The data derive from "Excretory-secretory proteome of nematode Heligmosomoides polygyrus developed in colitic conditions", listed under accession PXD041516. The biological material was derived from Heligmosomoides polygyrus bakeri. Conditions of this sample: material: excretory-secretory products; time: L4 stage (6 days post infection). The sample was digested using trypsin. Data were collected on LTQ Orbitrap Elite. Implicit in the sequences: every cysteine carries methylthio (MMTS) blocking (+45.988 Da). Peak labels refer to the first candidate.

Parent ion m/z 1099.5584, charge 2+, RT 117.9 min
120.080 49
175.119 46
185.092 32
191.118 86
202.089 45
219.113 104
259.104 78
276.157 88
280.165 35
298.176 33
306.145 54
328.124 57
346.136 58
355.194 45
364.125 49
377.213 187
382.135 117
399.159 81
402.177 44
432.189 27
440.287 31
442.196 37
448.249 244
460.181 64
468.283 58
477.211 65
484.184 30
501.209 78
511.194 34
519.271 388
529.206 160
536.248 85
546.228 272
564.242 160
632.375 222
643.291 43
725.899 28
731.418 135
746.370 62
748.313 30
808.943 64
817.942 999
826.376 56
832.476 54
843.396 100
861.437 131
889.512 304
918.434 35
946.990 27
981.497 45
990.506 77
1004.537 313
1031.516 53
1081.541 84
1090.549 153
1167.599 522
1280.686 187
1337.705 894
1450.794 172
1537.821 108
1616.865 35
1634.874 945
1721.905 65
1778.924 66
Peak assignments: 175.119 -> y1; 377.213 -> y3; 448.249 -> y4; 632.375 -> y6; 889.512 -> y9; 1004.537 -> y10; 1167.599 -> y11; 1280.686 -> y12; 1337.705 -> y13; 1450.794 -> y14; 725.899 -> y14(2+); 1537.821 -> y15; 1634.874 -> y16; 817.942 -> y16(2+); 1721.905 -> y17; 1778.924 -> y18; 946.990 -> y19(2+); 990.506 -> y20(2+); 219.113 -> b2; 306.145 -> b3; 477.211 -> b5; 564.242 -> b6; 918.434 -> b10; 1031.516 -> b11; 1616.865 -> y16-H2O; 808.943 -> y16-H2O(2+); 981.497 -> y20-H2O(2+); 402.177 -> b4-H2O; 460.181 -> b5-NH3; 546.228 -> b6-H2O; 843.396 -> b9-H2O; 191.118 -> a2; 536.248 -> a6; 1090.549 -> precursor-H2O(2+); 185.092 -> internal-SP; 259.104 -> internal-SNG; 280.165 -> internal-PSL-H2O; 298.176 -> internal-PSL; 346.136 -> internal-SNGS; 468.283 -> internal-PSLGL; 120.080 -> imm F
Ranking:
1) AFSNGSPSLGLYDGTVLAATTR (99%)
Modified residues: none | Molecular formula: C96H152N26O33 | Theoretical neutral mass: 2197.1015 Da | Matched intensity: 79% | Bond coverage: 16 of 21 | Protein: Carboxylic ester hydrolase (ACE-1, F6LW93) | Residues: 139-160 | Order not fixed by the main ion series: A1-F2, G14-V16, L17-A18